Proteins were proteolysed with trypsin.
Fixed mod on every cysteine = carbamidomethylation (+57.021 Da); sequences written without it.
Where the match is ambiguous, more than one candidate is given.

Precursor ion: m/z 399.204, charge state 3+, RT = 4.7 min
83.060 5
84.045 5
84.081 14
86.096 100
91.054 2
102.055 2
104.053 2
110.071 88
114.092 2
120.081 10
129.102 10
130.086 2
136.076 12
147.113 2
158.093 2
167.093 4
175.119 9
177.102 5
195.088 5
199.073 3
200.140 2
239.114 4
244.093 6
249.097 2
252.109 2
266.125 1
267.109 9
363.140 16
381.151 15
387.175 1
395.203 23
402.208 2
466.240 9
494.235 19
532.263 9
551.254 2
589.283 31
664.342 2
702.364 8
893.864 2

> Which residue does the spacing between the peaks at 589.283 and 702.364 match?
Observed 113.081, residue mass 113.084, matched to leucine or isoleucine (L/I).

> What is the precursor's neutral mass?
Applying (m/z − 1.00728) × 3 yields 1194.590 Da.

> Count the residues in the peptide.
10 residues.

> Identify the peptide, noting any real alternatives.
HENIIGHGYR (confidence 0.99)

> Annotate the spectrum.
175.119: y1, 395.203: y3, 532.263: y4, 589.283: y5, 702.364: y6, 267.109: b2, 381.151: b3, 494.235: b4, 664.342: b6, 158.093: y1-NH3, 249.097: b2-H2O, 363.140: b3-H2O, 239.114: a2, 466.240: a4, 167.093: GH-CO internal, 195.088: GH internal, 244.093: EN internal, 252.109: GHG internal, 84.045: Imm-E-H2O, 86.096: Imm-L/I, 102.055: Imm-E, 110.071: Imm-H, 136.076: Imm-Y

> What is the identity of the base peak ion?
Identity of m/z 86.096: Imm-L/I - the immonium ion of leucine or isoleucine.